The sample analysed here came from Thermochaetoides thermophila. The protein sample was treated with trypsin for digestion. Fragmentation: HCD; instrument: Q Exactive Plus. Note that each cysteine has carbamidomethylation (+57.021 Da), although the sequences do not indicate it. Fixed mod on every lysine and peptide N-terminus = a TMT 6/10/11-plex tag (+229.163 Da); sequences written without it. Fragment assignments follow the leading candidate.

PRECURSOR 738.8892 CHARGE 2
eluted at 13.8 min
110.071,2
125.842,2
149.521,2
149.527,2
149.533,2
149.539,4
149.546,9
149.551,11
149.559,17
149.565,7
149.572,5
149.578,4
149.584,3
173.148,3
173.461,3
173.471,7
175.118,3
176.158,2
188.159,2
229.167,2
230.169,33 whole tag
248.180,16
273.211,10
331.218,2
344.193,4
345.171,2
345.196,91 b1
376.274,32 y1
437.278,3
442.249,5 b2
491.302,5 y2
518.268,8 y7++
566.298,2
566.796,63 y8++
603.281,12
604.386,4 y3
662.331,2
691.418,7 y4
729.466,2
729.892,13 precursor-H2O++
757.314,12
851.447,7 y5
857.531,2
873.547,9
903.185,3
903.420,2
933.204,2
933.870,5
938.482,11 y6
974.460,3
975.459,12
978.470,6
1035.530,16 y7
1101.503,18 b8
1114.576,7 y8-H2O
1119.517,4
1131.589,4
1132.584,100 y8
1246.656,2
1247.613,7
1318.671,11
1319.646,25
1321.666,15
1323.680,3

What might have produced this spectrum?
- DPPSCSLDK - 0.99

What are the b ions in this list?
b1, b2 and b8.

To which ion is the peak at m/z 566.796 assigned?
At m/z 566.796 the ion is y8++, which denotes the last 8 residues (PPSCSLDK), charge 2+.

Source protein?
Putative cell wall protein (CTHT_0072510, G0SFX7, Chaetomium thermophilum), residues 21 to 29.

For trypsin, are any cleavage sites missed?
Missed sites: 0.